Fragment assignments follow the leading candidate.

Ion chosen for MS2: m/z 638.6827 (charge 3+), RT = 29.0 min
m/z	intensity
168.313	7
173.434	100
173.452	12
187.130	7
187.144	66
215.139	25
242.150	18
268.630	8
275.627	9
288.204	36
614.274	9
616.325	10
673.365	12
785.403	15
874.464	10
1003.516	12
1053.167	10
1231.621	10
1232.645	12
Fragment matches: 187.144 is a2; 215.139 is b2; 242.150 is internal LQ; 288.204 is y2; 616.325 is y10++; 785.403 is y13-NH3++; 874.464 is y7; 1003.516 is y8; 1231.621 is y10
Rank 1: TLLQNIDLEQQSKDLR
How sure: 90%
PTMs: none
Elemental formula: C81H140N24O29
Theoretical neutral mass: 1913.0218 Da
Precursor mass error: +2.3 ppm
Intensity explained: 52%
Bond coverage: 5 of 15
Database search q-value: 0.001
Protein: DNA-directed RNA polymerase subunit beta' (rpoC, Q18CF3)
Measured neutral mass: 1913.026 Da

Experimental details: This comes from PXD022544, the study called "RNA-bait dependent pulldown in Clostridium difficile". The sample was taken from Clostridioides difficile 630. Sample details: strain: 630; material: cell lysate; extract: RNA-bait pull-down eluate (streptavidin beads). Peptides were produced with trypsin as the protease. Run on Orbitrap Fusion, fragmented with HCD.